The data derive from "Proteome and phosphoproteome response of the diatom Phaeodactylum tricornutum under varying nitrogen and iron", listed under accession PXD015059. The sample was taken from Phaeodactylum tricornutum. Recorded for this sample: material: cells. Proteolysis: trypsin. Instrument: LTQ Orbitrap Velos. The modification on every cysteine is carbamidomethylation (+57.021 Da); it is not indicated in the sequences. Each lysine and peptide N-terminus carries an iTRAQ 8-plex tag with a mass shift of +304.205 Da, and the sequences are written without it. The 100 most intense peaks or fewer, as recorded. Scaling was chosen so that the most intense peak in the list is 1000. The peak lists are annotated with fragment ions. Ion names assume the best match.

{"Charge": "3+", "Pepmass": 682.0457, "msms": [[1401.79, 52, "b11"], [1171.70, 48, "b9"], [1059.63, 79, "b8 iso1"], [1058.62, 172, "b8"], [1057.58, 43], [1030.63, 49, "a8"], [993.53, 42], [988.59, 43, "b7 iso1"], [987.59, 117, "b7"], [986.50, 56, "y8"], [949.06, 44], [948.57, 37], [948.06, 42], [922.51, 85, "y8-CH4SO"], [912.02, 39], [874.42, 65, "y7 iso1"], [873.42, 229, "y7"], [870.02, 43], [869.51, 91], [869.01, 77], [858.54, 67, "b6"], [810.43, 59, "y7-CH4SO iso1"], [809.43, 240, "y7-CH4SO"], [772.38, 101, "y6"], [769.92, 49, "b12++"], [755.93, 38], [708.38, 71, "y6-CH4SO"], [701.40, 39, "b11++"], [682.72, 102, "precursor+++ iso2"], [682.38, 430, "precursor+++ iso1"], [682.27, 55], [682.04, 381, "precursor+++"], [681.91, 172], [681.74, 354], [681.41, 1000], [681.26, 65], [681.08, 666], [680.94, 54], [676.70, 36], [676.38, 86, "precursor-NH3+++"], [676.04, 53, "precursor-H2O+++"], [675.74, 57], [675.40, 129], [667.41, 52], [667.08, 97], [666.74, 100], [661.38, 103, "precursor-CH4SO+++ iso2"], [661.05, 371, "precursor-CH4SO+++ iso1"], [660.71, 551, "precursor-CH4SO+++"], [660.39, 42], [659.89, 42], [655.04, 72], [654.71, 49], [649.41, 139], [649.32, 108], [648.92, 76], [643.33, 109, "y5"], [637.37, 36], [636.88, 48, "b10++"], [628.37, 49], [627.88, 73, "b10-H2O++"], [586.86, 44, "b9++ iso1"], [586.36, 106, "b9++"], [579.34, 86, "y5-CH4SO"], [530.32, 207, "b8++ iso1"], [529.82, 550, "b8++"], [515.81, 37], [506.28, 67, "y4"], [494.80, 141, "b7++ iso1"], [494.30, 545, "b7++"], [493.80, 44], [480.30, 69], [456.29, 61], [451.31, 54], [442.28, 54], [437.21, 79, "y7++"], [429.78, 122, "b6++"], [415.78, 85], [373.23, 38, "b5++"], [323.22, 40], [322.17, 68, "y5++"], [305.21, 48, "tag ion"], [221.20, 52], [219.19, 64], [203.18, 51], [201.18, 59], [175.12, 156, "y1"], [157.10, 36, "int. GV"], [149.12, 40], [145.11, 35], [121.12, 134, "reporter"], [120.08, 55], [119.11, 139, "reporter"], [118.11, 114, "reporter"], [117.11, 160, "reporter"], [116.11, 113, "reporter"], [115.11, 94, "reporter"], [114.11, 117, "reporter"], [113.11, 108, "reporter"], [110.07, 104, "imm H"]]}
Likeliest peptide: RGVAGLEAITEHAM[Oxidation]LR (prob. 99%)
Formula: C80[13C]7H150N27[15N]O26S | Monoisotopic mass: 2043.1202 Da | Error: -2.4 ppm | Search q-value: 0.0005 | Species: Phaeodactylum tricornutum | Residues whose order the peaks leave open: R1-G5, A13-L15